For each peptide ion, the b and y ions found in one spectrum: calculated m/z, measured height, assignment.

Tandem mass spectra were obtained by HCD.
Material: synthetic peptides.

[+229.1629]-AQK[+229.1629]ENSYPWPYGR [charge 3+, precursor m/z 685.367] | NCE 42
175.1190;76(y(1))  232.1404;22(y(2))  301.2073;44(b(1))  393.7655;20(b(3)++)  395.2037;12(y(3))  429.2659;30(b(2))  458.2868;26(b(4)++)  492.2565;94(y(4))
515.3083;63(b(5)++)  558.8243;100(b(6)++)  640.3560;74(b(7)++)  678.3358;16(y(5))  688.8824;13(b(8)++)  775.3886;72(y(6))  877.4466;4(y(12)++)  915.5664;4(b(4))
938.4519;12(y(7))  1025.4839;8(y(8))  1116.6414;3(b(6))  1139.5269;15(y(9))  1268.5695;7(y(10))  1279.7047;3(b(7))

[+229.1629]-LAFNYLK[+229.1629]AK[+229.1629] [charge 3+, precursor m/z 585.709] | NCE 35
343.2543;100(b(1))  376.2757;55(y(1))  402.7890;33(y(3)++)  414.2914;63(b(2))  447.3128;73(y(2))  459.3311;29(y(4)++)  540.8627;29(y(5)++)  561.3598;28(b(3))
597.8842;40(y(6)++)  654.9077;40(b(7)++)  671.4184;52(y(7)++)  675.4027;38(b(4))  690.4262;17(b(8)++)  706.9370;98(y(8)++)  804.5707;19(y(3))  838.4661;18(b(5))
917.6548;9(y(4))  951.5501;9(b(6))  1080.7181;3(y(5))  1194.7611;3(y(6))

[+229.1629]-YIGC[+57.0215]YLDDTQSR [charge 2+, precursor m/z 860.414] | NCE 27
175.1190;13(y(1))  262.1510;4(y(2))  390.2096;3(y(3))  393.2336;48(b(1))  491.2572;100(y(4))  506.3176;36(b(2))  563.3391;8(b(3))  606.2842;63(y(5))
664.3010;1(y(11)++)  721.3111;6(y(6))  723.3697;11(b(4))  834.3952;7(y(7))  886.4330;12(b(5))  997.4585;6(y(8))  999.5171;10(b(6))  1114.5441;35(b(7))
1157.4891;4(y(9))  1214.5106;25(y(10))  1229.5710;39(b(8))  1327.5947;15(y(11))  1330.6187;3(b(9))  1458.6772;2(b(10))  1545.7092;3(b(11))

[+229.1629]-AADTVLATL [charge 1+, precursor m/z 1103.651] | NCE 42
233.1496;1(y(2))  301.2073;27(b(1))  372.2444;14(b(2))  487.2714;100(b(3))  588.3190;51(b(4))  687.3875;19(b(5))  800.4716;6(b(6))  871.5087;1(b(7))

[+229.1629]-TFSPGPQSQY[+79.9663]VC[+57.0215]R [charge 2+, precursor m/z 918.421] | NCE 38
175.1190;32(y(1))  331.2179;80(b(1))  335.1496;18(y(2))  434.2180;8(y(3))  478.2863;66(b(2))  559.2285;4(y(8)++)  565.3184;100(b(3))  636.2656;9(y(10)++)
662.3711;4(b(4))  677.2477;8(y(4))  719.3926;34(b(5))  805.3063;6(y(5))  892.3383;21(y(6))  944.5039;14(b(7))  1031.5359;8(b(8))  1117.4496;16(y(8))
1159.5945;8(b(9))  1174.4711;25(y(9))  1271.5238;51(y(10))  1358.5559;8(y(11))  1505.6243;11(y(12))

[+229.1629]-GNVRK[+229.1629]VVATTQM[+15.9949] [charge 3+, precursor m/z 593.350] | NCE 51
166.0532;100(y(1))  287.1917;24(b(1))  328.7057;25(b(4)++)  401.2346;84(b(2))  500.3030;49(b(3))  507.3347;21(b(5)++)  556.8688;30(b(6)++)  606.4031;41(b(7)++)
641.9216;19(b(8)++)  656.4041;48(b(4))  692.4454;10(b(9)++)

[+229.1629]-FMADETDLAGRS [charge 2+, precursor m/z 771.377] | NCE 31
262.1510;3(y(2))  377.2386;26(b(1))  390.2096;7(y(4))  503.2936;72(y(5))  508.2791;13(b(2))  579.3162;13(b(3))  694.3431;53(b(4))  719.3682;37(y(7))
823.3857;17(b(5))  848.4108;52(y(8))  963.4378;14(y(9))  1034.4749;22(y(10))  1039.4603;100(b(7))  1152.5444;16(b(8))  1165.5154;32(y(11))  1223.5815;13(b(9))
1280.6030;5(b(10))

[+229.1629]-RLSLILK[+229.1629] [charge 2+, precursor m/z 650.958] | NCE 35
358.2676;2(y(4)++)  376.2757;100(y(1))  386.2713;76(b(1))  406.7814;5(b(5)++)  463.3234;6(b(6)++)  489.3598;54(y(2))  499.3554;8(b(2))  586.3874;9(b(3))
602.4438;24(y(3))  699.4715;11(b(4))  715.5280;16(y(4))  802.5599;42(y(5))  812.5555;24(b(5))  915.6440;87(y(6))  925.6396;37(b(6))

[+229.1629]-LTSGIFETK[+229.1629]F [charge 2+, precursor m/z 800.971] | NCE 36
166.0863;4(y(1))  343.2543;89(b(1))  444.3019;56(b(2))  523.3442;48(y(2))  531.3340;28(b(3))  588.3555;73(b(4))  624.3918;81(y(3))  701.4395;86(b(5))
718.4317;53(b(9)++)  753.4344;56(y(4))  848.5079;43(b(6))  900.5028;84(y(5))  977.5505;70(b(7))  1013.5869;26(y(6))  1070.6084;46(y(7))  1078.5981;37(b(8))
1157.6404;55(y(8))  1258.6881;100(y(9))

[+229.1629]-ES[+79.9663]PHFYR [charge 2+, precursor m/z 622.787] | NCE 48
175.1190;100(y(1))  338.1823;26(y(2))  359.2128;60(b(1))  380.6651;3(b(4)++)  485.2507;18(y(3))  622.3096;8(y(4))  719.3624;26(y(5))

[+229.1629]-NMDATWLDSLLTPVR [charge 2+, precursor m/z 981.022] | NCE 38
175.1190;37(y(1))  344.2131;47(b(1))  371.2401;27(y(3))  472.2878;12(y(4))  475.2536;14(b(2))  585.3719;9(y(5))  590.2806;88(b(3))  661.3177;28(b(4))
762.3654;46(b(5))  785.4880;100(y(7))  900.5149;9(y(8))  948.4446;24(b(6))  1176.5557;31(b(8))  1199.6783;17(y(10))  1300.7260;14(y(11))  1371.7631;37(y(12))
1486.7900;14(y(13))  1617.8304;8(y(14))

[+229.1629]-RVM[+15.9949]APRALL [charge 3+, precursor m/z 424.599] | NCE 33
132.1019;64(y(1))  193.6393;28(b(1)++)  243.1735;6(b(2)++)  245.1860;14(y(2))  285.1921;11(y(5)++)  316.6912;6(b(3)++)  320.7107;3(y(6)++)  352.2097;19(b(4)++)
472.3242;6(y(4))  569.3770;100(y(5))  640.4141;33(y(6))  787.4495;3(y(7))

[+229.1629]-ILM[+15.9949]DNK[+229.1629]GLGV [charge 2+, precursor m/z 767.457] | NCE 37
343.2543;100(b(1))  456.3383;49(b(2))  595.3544;7(b(6)++)  603.3737;5(b(3))  623.8651;12(b(7)++)  680.4072;10(b(8)++)  702.4711;15(y(5))  708.9179;10(b(9)++)
718.4007;21(b(4))  816.5141;62(y(6))  832.4436;3(b(5))  931.5410;16(y(7))  1078.5764;2(y(8))  1191.6605;5(y(9))  1359.8070;2(b(8))

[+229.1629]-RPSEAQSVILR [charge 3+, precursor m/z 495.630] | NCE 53
175.1190;100(y(1))  193.6393;6(b(1)++)  242.1657;13(b(2)++)  285.6817;4(b(3)++)  288.2030;18(y(2))  350.2030;23(b(4)++)  385.7216;17(b(5)++)  386.2713;14(b(1))
401.2871;17(y(3))  449.7508;34(b(6)++)  483.3241;1(b(2))  493.2668;10(b(7)++)  500.3555;7(y(4))  570.3561;3(b(3))  587.3875;13(y(5))  699.3987;9(b(4))
715.4461;2(y(6))  770.4358;7(b(5))  786.4832;3(y(7))  898.4944;4(b(6))  985.5264;4(b(7))  1002.5579;2(y(9))  1099.6106;2(y(10))